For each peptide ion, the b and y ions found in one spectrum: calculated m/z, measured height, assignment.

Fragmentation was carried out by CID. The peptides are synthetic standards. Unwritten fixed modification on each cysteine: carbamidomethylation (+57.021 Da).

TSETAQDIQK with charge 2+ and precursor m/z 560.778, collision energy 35
> (189.087, 160) (b2)
> (275.171, 150) (y2)
> (318.130, 130) (b3)
> (351.693, 30) (y6(2+))
> (388.255, 220) (y3)
> (402.217, 30) (y7(2+))
> (419.177, 270) (b4)
> (466.738, 300) (y8(2+))
> (490.214, 250) (b5)
> (503.282, 619) (y4)
> (510.254, 120) (y9(2+))
> (618.273, 180) (b6)
> (631.341, 769) (y5)
> (702.378, 719) (y6)
> (733.300, 150) (b7)
> (803.426, 999) (y7)
> (846.384, 140) (b8)
> (932.468, 749) (y8)
> (974.443, 400) (b9)
> (1019.500, 30) (y9)

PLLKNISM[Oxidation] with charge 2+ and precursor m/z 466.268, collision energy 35
> (166.053, 320) (y1)
> (211.144, 360) (b2)
> (253.085, 260) (y2)
> (304.657, 10) (y5(2+))
> (324.228, 110) (b3)
> (361.199, 40) (y6(2+))
> (366.169, 50) (y3)
> (383.745, 110) (b7(2+))
> (417.741, 50) (y7(2+))
> (452.323, 140) (b4)
> (480.212, 40) (y4)
> (566.366, 50) (b5)
> (608.307, 270) (y5)
> (679.450, 290) (b6)
> (721.391, 999) (y6)
> (766.482, 529) (b7)
> (834.475, 130) (y7)

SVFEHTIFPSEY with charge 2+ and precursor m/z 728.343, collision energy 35
> (311.124, 20) (y2)
> (398.156, 20) (y3)
> (407.708, 10) (b7(2+))
> (495.209, 859) (y4)
> (529.769, 10) (b9(2+))
> (635.293, 60) (y10(2+))
> (637.806, 180) (b11(2+))
> (642.277, 310) (y5)
> (701.325, 20) (b6)
> (814.409, 250) (b7)
> (961.478, 999) (b8)
> (1058.531, 20) (b9)
> (1145.563, 30) (b10)
> (1269.579, 20) (y10)
> (1274.605, 20) (b11)

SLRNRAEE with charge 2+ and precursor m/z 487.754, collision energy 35
> (148.060, 38) (y1)
> (201.123, 75) (b2)
> (314.188, 302) (b5(2+))
> (348.140, 19) (y3)
> (349.706, 57) (b6(2+))
> (357.224, 94) (b3)
> (387.696, 189) (y6(2+))
> (414.228, 999) (b7(2+))
> (444.238, 75) (y7(2+))
> (471.267, 132) (b4)
> (504.241, 57) (y4)
> (618.284, 264) (y5)
> (698.406, 38) (b6)

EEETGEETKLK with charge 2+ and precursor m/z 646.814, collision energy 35
> (259.092, 93) (b2)
> (260.197, 160) (y2)
> (388.135, 107) (b3)
> (453.251, 533) (y8(2+))
> (489.340, 400) (y4)
> (517.772, 639) (y9(2+))
> (546.204, 40) (b5)
> (573.762, 253) (b10(2+))
> (582.293, 453) (y10(2+))
> (618.382, 453) (y5)
> (675.247, 40) (b6)
> (747.425, 173) (y6)
> (804.289, 999) (b7)
> (905.337, 919) (b8)
> (1033.432, 80) (b9)
> (1034.536, 506) (y9)
> (1146.516, 280) (b10)
> (1163.579, 93) (y10)

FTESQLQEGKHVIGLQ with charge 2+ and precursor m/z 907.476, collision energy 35
> (378.166, 20) (b3)
> (430.266, 50) (y4)
> (465.198, 30) (b4)
> (529.334, 10) (y5)
> (554.809, 10) (y10(2+))
> (574.783, 20) (b10(2+))
> (593.257, 80) (b5)
> (611.351, 10) (y11(2+))
> (643.312, 120) (b11(2+))
> (666.393, 90) (y6)
> (675.380, 50) (y12(2+))
> (692.846, 340) (b12(2+))
> (706.341, 130) (b6)
> (718.896, 120) (y13(2+))
> (749.388, 949) (b13(2+))
> (777.899, 250) (b14(2+))
> (783.418, 50) (y14(2+))
> (794.488, 50) (y7)
> (833.942, 100) (y15(2+))
> (834.399, 999) (b7)
> (851.510, 210) (y8)
> (963.442, 240) (b8)
> (980.552, 120) (y9)
> (1020.463, 50) (b9)
> (1108.611, 70) (y10)
> (1148.558, 50) (b10)
> (1221.695, 110) (y11)
> (1285.617, 20) (b11)
> (1349.754, 20) (y12)
> (1384.686, 300) (b12)
> (1436.786, 10) (y13)
> (1497.770, 60) (b13)